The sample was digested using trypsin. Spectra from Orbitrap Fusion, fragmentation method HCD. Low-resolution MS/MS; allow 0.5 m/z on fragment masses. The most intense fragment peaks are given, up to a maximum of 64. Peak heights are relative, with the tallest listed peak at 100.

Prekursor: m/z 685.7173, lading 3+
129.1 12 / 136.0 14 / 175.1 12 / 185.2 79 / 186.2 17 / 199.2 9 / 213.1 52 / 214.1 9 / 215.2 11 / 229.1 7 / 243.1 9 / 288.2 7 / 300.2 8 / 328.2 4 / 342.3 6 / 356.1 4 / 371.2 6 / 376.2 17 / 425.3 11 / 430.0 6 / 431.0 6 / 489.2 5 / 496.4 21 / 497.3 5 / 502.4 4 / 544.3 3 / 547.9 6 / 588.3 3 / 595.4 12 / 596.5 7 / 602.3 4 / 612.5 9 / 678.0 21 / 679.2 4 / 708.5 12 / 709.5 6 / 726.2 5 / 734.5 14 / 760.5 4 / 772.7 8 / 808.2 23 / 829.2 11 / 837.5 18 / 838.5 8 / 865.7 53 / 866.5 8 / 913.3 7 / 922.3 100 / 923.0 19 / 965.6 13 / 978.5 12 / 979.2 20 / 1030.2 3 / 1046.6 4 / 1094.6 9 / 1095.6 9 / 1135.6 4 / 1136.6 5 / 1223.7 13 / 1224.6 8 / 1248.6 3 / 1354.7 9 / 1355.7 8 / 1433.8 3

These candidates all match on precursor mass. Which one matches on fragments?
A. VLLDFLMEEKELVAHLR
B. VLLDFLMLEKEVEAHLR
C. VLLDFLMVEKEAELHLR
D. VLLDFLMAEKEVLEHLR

Answer: A
Per candidate, the matched b and y ions number 21 for A, 16 for B, 14 for C and 14 for D.

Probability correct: 99%
Peak assignments:
- y1, 175.1
- y2, 288.2
- y3, 425.3
- y4, 496.4
- y5, 595.4
- y6, 708.5
- y7, 837.5
- y8, 965.6
- y9, 1094.6
- y9(2+), 547.9
- y10, 1223.7
- y10(2+), 612.5
- y11, 1354.7
- y11(2+), 678.0
- y12(2+), 734.5
- y13(2+), 808.2
- y14(2+), 865.7
- y15(2+), 922.3
- y16(2+), 978.5
- b5, 588.3
- a2, 185.2
- b2 or y3(2+), 213.1
- y4 iso1, 497.3
- y6 iso1, 709.5
- y7 iso1, 838.5
- y10 iso1, 1224.6
- y11 iso1, 1355.7